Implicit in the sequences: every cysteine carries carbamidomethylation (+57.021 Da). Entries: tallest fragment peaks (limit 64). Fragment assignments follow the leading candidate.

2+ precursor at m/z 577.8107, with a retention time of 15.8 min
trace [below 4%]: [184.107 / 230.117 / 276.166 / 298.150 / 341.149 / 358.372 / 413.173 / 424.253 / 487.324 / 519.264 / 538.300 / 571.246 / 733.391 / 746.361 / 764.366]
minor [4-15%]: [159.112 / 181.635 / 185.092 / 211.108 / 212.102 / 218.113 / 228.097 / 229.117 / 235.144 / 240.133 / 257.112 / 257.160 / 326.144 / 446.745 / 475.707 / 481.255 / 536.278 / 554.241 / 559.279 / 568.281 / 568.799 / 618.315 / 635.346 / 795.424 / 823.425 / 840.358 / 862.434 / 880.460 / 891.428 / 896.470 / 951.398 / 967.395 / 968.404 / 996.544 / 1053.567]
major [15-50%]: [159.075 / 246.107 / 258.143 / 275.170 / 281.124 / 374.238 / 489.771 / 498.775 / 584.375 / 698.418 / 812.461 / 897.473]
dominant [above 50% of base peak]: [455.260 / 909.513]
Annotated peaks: 455.26 = y8^2, 909.51 = y8, 584.38 = y5, 698.42 = y6, 159.08 = b2, 489.77 = y9-H2O^2, 275.17 = y2, 812.46 = y7, 258.14 = y2-NH3, 498.78 = y9^2, 374.24 = y3, 246.11 = b3, 212.10 = internal-PN, 568.80 = precursor-H2O^2, 326.14 = internal-PNN, 257.16 = y2-H2O, 996.54 = y9, 536.28 = internal-PNNPL, 185.09 = internal-SP, 446.75 = y8-NH3^2, 635.35 = internal-PNNPLV, 1053.57 = y10, 228.10 = b3-H2O, 218.11 = a3, 862.43 = b9-H2O, 571.25 = b6, 424.25 = internal-NPLV, 184.11 = internal-PN-CO, 487.32 = y4
Proposed peptide: TGSPNNPLVQK 99%
Chemical formula: C49H83N15O17 | Calculated mass: 1153.6091 Da | Matched intensity: 71% | Cleavages seen: 9 of 10 | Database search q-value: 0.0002 | Measured neutral mass: 1153.607 Da

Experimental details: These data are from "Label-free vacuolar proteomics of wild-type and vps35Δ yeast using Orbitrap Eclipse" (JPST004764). Organism(s): Saccharomyces cerevisiae. Conditions of this sample: strain: BY4741; material: isolated vacuoles; genotype: vps35 deletion; time: stationary phase. Cleaved with trypsin. Mass spectrometer Orbitrap Eclipse, fragmentation HCD.